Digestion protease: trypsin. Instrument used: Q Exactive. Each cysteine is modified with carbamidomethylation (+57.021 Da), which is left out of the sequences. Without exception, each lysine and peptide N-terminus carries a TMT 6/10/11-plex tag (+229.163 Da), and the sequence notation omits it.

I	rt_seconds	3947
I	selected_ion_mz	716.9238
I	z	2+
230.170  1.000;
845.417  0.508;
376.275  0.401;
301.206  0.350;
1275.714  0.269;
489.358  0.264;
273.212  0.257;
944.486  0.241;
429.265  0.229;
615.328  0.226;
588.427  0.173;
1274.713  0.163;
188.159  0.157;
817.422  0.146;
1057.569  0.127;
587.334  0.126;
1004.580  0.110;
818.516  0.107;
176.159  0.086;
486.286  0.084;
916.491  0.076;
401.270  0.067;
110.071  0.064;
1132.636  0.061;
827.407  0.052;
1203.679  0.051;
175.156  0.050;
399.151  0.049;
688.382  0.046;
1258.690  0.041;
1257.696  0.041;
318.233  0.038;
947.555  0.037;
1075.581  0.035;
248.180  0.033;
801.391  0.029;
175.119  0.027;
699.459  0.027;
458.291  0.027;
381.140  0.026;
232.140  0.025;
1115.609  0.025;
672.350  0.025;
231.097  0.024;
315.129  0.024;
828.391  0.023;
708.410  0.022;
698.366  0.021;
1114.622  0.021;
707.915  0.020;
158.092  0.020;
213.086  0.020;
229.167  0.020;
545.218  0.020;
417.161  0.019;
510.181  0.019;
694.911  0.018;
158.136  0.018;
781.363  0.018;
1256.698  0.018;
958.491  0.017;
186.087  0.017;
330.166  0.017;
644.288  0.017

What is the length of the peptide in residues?
Peptide length = 9 residues.

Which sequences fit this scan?
AQGETEVLK, probability 0.99

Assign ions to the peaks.
376.275	y1
489.358	y2
588.427	y3
818.516	y5
947.555	y6
1004.580	y7
1132.636	y8
301.206	b1
429.265	b2
486.286	b3
615.328	b4
845.417	b6
944.486	b7
1057.569	b8
699.459	y4-H2O
1114.622	y8-H2O
1115.609	y8-NH3
698.366	b5-H2O
827.407	b6-H2O
828.391	b6-NH3
273.212	a1
401.270	a2
458.291	a3
587.334	a4
817.422	a6
916.491	a7
707.915	precursor-H2O²⁺
708.410	precursor-NH3²⁺
158.092	internal-QG-CO
186.087	internal-QG
213.086	internal-ET-H2O
231.097	internal-ET
315.129	internal-QGE
330.166	internal-TEV
417.161	internal-GETE
230.170	tag ion

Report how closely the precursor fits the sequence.
The computed m/z is 716.9242; the error is therefore -0.6 ppm.

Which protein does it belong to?
Ribosome biogenesis protein NSA2 homolog (NSA2, O95478), residues 126 to 134.

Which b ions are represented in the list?
b1, b2, b3, b4, b6, b7 and b8.

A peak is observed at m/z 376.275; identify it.
The peak at m/z 376.275 is the ion y1, which here means the last residue (K), charge 1+.